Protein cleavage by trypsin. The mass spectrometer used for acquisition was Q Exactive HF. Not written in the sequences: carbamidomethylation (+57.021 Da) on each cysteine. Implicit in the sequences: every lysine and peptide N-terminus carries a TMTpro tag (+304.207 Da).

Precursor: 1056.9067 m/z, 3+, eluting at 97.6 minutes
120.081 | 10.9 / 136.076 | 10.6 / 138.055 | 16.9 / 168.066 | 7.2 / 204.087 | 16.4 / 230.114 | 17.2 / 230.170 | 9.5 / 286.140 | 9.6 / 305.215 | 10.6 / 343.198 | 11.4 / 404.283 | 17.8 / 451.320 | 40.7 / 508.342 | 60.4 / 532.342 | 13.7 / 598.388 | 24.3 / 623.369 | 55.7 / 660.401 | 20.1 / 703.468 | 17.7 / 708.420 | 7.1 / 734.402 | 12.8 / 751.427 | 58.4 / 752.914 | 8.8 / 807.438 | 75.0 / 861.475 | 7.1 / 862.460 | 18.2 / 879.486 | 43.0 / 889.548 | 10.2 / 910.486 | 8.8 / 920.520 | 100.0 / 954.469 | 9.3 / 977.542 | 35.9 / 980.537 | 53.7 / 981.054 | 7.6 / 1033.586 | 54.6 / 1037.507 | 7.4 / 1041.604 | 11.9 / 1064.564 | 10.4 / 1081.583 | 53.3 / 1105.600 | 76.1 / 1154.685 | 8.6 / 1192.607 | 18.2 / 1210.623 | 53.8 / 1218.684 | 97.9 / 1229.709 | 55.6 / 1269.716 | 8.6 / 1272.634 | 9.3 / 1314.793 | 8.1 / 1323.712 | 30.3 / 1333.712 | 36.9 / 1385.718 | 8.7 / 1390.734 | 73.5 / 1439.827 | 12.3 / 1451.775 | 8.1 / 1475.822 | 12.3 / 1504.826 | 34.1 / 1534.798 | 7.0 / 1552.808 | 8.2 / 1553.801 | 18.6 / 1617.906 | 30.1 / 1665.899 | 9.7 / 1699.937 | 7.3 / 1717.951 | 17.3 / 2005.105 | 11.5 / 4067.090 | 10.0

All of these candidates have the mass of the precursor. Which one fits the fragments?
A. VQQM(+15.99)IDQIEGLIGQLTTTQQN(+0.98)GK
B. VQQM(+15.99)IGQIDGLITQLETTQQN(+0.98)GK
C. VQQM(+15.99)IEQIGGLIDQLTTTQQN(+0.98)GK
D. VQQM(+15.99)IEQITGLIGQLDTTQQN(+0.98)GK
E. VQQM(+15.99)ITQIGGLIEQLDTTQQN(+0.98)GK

The answer is B, VQQM(+15.99)IGQIDGLITQLETTQQN(+0.98)GK. Matched b and y ions: 12 for A, 23 for B, 12 for C, 12 for D and 12 for E.

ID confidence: 99%
Fragment annotation:
internal TQ	230.114
internal IDG	286.140
whole tag	305.215
internal ITQ	343.198
b1	404.283
y1	451.320
y2	508.342
b2	532.342
y3	623.369
b3	660.401
y4-NH3	734.402
y4	751.427
b4	807.438
y5-NH3	862.460
y5	879.486
b5	920.520
b6	977.542
y6	980.537
b7-CH4SO	1041.604
y7-NH3	1064.564
y7	1081.583
b7	1105.600
b8-CH4SO	1154.685
y8-H2O	1192.607
y8	1210.623
b8	1218.684
b9-CH4SO	1269.716
y9	1323.712
b9	1333.712
b10	1390.734
b11-CH4SO	1439.827
y10	1451.775
y11-H2O	1534.798
y11	1552.808
y12	1665.899
b13-H2O	1699.937
b13	1717.951